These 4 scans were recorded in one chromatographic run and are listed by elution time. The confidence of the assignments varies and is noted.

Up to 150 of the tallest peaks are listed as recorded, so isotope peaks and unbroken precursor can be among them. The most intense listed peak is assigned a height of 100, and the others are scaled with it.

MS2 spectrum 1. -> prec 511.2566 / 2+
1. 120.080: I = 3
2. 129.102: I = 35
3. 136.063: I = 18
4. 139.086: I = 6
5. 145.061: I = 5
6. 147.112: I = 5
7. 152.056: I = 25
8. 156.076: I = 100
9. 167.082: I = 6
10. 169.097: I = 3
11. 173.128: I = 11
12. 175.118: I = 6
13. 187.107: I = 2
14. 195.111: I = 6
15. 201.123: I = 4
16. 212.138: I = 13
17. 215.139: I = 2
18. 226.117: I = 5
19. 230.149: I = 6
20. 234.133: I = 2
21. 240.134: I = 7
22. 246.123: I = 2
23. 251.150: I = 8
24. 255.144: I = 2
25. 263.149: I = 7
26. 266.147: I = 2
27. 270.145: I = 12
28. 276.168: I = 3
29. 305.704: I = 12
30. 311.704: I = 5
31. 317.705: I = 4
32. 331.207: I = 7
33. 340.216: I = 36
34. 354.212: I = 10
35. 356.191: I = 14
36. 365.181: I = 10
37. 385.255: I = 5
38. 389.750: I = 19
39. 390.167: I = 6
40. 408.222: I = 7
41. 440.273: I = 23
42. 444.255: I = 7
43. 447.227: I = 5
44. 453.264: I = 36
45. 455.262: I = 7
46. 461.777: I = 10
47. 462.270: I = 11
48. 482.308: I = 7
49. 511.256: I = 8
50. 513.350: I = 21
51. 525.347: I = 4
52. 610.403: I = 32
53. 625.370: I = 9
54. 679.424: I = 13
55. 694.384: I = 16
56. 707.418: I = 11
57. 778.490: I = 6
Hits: {"KTS[+79.9663]GLVSLH": "almost certain"}
Elemental formula: C41H73N12O16P | Error: -1.8 ppm | Explained intensity: 29% | Cleavages seen: 5 of 8 | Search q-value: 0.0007
Interpreted peaks: 156.076 -> y1, 694.384 -> y7-H3PO4, 356.191 -> y3, 212.138 -> b2-H2O, 462.270 -> parent-H3PO4 2+, 625.370 -> y6, 251.150 -> y2-H2O, 511.256 -> parent 2+, 455.262 -> y4, 230.149 -> b2

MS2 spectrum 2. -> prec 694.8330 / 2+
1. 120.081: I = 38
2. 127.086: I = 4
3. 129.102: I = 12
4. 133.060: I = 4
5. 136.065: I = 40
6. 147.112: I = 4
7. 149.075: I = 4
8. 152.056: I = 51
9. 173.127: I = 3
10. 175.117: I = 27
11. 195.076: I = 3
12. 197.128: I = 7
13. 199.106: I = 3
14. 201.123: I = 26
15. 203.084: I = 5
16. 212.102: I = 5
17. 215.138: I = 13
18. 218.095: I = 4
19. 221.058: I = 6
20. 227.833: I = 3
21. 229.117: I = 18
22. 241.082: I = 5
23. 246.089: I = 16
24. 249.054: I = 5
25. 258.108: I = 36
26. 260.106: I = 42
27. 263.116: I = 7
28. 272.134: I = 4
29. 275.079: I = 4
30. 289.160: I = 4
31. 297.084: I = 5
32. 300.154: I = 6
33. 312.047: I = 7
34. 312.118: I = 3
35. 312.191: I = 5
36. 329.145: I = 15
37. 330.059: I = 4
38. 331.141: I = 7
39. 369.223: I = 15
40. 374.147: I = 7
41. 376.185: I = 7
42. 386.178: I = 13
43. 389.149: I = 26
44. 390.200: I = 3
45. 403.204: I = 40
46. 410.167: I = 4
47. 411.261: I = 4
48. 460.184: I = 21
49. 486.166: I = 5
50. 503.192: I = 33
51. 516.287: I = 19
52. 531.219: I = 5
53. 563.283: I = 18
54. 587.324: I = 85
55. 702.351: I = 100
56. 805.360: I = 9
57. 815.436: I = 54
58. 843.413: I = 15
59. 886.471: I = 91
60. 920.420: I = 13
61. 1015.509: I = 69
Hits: {"[+43.0058]-AMQEAIDAINNR": "highly likely"}
Elemental formula: C55H93N19O21S | Error: +0.0 ppm | Explained intensity: 70% | Cleavages seen: 10 of 11 | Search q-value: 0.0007
Interpreted peaks: 702.351 -> y6, 886.471 -> y8, 587.324 -> y5, 1015.509 -> y9, 815.436 -> y7, 260.106 -> int(MQ), 403.204 -> y3, 258.108 -> int(QE), 503.192 -> b4, 175.117 -> y1, 389.149 -> int(MQE), 201.123 -> int(ID-CO), 460.184 -> int(MQEA), 516.287 -> y4, 563.283 -> y10-H2O 2+, 229.117 -> int(ID), 246.089 -> b2, 329.145 -> int(QEA), 386.178 -> y3-NH3, 374.147 -> b3, 300.154 -> int(AID), 486.166 -> b4-NH3, 289.160 -> y2, 272.134 -> y2-NH3, 218.095 -> a2

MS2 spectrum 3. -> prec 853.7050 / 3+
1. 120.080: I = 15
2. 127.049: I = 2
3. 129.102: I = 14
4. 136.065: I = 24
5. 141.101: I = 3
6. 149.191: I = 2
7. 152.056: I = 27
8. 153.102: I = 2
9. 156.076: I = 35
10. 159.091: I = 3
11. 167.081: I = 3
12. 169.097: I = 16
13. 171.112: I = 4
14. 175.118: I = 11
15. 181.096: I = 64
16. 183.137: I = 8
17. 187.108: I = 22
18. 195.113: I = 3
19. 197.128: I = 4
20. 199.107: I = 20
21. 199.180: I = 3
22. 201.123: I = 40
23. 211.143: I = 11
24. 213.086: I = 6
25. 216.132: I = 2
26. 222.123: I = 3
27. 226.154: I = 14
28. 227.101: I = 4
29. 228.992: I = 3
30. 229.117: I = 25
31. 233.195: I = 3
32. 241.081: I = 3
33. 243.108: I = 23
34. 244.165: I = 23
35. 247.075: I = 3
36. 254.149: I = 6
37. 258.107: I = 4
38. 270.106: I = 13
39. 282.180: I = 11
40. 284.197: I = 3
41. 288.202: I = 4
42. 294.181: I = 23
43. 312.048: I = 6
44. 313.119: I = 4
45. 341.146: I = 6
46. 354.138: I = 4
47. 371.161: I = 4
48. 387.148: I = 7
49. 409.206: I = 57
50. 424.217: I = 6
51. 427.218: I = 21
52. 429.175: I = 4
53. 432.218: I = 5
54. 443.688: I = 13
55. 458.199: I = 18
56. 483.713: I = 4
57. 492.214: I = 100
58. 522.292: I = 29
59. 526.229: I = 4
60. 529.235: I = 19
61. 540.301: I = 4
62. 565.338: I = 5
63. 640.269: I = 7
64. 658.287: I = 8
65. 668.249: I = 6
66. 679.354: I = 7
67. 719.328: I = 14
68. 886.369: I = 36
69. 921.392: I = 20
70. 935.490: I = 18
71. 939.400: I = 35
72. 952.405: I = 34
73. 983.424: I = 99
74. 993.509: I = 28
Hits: {"DLPTIPGVTS[+79.9663]PSSDEPPMEASQSH": "about even", "DLPTIPGVT[+79.9663]SPSSDEPPMEASQSH": "less likely", "DLPTIPGVTSPS[+79.9663]SDEPPMEASQSH": "less likely", "DLPTIPGVTSPSS[+79.9663]DEPPMEASQSH": "less likely"}
These differ only in where the modification sits.
Interpreted peaks, assuming the first: 492.214 -> y9 2+, 983.424 -> y9, 181.096 -> int(PT-H2O), 409.206 -> b4-H2O, 201.123 -> a2, 886.369 -> y8, 156.076 -> y1, 522.292 -> b5-H2O, 229.117 -> b2, 243.108 -> y2, 427.218 -> b4, 199.107 -> int(PT), 529.235 -> y5, 458.199 -> y4, 443.688 -> y8 2+, 211.143 -> int(LP), 387.148 -> int(PSSD), 640.269 -> y6-H2O, 254.149 -> int(PGV), 526.229 -> int(PPMEA), 171.112 -> int(PT-CO), 540.301 -> b5, 354.138 -> y3-NH3, 227.101 -> int(EP), 195.113 -> int(PP)

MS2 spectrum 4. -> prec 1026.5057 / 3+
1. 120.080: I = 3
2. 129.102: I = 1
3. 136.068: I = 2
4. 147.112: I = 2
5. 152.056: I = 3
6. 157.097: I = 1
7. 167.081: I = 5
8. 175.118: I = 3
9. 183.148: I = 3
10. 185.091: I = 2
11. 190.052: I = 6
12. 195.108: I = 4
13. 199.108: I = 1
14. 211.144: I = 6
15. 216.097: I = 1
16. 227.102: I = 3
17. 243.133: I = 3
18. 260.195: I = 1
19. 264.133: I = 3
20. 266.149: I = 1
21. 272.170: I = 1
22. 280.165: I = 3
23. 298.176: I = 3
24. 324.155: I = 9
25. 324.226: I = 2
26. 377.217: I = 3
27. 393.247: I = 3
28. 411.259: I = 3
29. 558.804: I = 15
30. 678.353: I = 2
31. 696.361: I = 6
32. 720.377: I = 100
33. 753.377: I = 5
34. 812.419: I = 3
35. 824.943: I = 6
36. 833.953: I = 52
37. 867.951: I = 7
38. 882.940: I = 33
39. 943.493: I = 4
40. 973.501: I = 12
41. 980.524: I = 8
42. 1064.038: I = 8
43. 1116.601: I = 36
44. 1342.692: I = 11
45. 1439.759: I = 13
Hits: {"GGTLGGGTLGPPS[+79.9663]PPGAPSPPEPGGEIELVFR": "about even", "GGTLGGGT[+79.9663]LGPPSPPGAPSPPEPGGEIELVFR": "less likely"}
These differ only in where the modification sits.
Interpreted peaks, assuming the first: 720.377 -> y13 2+, 1116.601 -> y10, 558.804 -> y10 2+, 1439.759 -> y13, 973.501 -> y19 2+, 1342.692 -> y12, 324.155 -> int(PPE), 696.361 -> b9-H2O, 167.081 -> int(PS-H2O), 175.118 -> y1, 227.102 -> int(PE), 812.419 -> y15 2+, 120.080 -> imm. F, 243.133 -> int(EI), 185.091 -> int(PS), 199.108 -> int(PE-CO), 157.097 -> int(PS-CO), 216.097 -> b3

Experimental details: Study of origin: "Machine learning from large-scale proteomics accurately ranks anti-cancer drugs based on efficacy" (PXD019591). The sample under study is from Homo sapiens. Sample conditions: material: cancer cell line. Cleavage enzyme: trypsin. Analysis was carried out on Q Exactive Plus.